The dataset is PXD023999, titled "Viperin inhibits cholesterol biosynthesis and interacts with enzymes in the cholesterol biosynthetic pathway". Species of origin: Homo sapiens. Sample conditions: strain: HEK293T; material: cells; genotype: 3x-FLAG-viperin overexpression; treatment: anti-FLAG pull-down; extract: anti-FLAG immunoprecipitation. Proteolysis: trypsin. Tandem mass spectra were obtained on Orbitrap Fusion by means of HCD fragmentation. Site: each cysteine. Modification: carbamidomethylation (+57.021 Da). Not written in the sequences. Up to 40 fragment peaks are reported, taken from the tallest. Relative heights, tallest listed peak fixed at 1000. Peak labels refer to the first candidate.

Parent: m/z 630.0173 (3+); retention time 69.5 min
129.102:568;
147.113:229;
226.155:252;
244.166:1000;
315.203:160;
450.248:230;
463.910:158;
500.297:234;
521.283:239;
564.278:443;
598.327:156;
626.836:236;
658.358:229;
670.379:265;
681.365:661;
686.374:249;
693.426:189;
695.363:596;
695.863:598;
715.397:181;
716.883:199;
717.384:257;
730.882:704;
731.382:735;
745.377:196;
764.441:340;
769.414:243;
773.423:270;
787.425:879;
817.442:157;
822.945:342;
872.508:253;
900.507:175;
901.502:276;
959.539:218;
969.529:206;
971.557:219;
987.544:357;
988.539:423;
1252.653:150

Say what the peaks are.
- 129.102: y1-H2O
- 147.113: y1
- 226.155: y2-H2O
- 244.166: y2
- 315.203: y3
- 500.297: b4
- 598.327: b10++
- 626.836: b11++
- 686.374: b5
- 695.363: b12++
- 695.863: b12++ 13C
- 730.882: b13++
- 731.382: b13++ 13C
- 764.441: y8
- 769.414: b6-H2O
- 787.425: b6
- 822.945: b15++
- 900.507: b7
- 901.502: y9
- 969.529: b8-H2O
- 987.544: b8
- 988.539: y10
- 1252.653: b11

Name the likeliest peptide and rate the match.
1. RFPVWTISHAGHALAPK (99%)

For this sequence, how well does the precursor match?
The theoretical value, m/z 630.0162, yields a relative error of +1.7 ppm.

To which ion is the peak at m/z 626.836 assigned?
m/z 626.836 is identified as b11++, representing the first 11 residues (RFPVWTISHAG), charge 2+.

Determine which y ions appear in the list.
y1, y2, y3, y8, y9 and y10.